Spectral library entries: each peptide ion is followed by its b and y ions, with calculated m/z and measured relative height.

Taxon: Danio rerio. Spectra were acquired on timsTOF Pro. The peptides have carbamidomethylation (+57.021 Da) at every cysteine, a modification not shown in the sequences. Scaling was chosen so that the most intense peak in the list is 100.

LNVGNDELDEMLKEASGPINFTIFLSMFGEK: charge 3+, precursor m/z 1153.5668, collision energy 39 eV
228.134  43 [b2]
327.203  50 [b3]
333.177  11 [y3]
384.224  70 [b4]
480.245  48 [y4]
498.267  40 [b5]
613.294  33 [b6]
698.318  37 [y6]
742.337  11 [b7]
800.880  35 [b14++]
811.402  100 [y7]
822.429  52 [y14++]
836.398  32 [b15++]
850.939  59 [y15++]
855.421  55 [b8]
879.914  41 [b16++]
894.455  34 [y16++]
908.425  32 [b17++]
956.951  15 [b18++]
958.470  46 [y8]
970.448  11 [b9]
1013.494  63 [b19++]
1058.543  67 [y19++]
1071.554  44 [y9]
1172.602  11 [y10]
1359.182  34 [y24++]
1424.707  13 [b26++]

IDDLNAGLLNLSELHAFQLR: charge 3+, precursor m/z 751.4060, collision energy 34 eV
229.118  13 [b2]
288.203  21 [y2]
344.145  100 [b3]
386.217  13 [y6++]
416.262  27 [y3]
442.759  38 [y7++]
457.229  29 [b4]
507.280  18 [y8++]
550.796  24 [y9++]
563.330  13 [y4]
571.272  22 [b5]
607.338  15 [y10++]
634.367  16 [y5]
642.309  25 [b6]
664.359  34 [y11++]
699.331  21 [b7]
720.902  39 [y12++]
771.426  33 [y6]
777.444  70 [y13++]
805.954  57 [y14++]
812.415  13 [b8]
841.473  10 [y15++]
884.510  20 [y7]
898.494  28 [y16++]
918.978  36 [b17++]
955.036  28 [y17++]
1012.550  20 [y18++]
1013.553  27 [y8]
1039.549  10 [b19++]
1070.063  10 [y19++]
1100.585  12 [y9]
1152.626  4 [b11]
1213.669  15 [y10]
1327.712  14 [y11]
1440.796  12 [y12]

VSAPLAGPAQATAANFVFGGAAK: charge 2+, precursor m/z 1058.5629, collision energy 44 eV
258.145  40 [b3]
346.208  36 [y4]
355.198  52 [b4]
403.230  26 [y5]
468.282  25 [b5]
539.319  46 [b6]
550.298  33 [y6]
596.340  43 [b7]
649.367  29 [y7]
693.393  100 [b8]
764.430  32 [b9]
796.435  12 [y8]
892.489  23 [b10]
963.526  12 [b11]
981.515  12 [y10]
1052.552  38 [y11]
1064.573  12 [b12]
1224.637  51 [y13]
1577.807  24 [y17]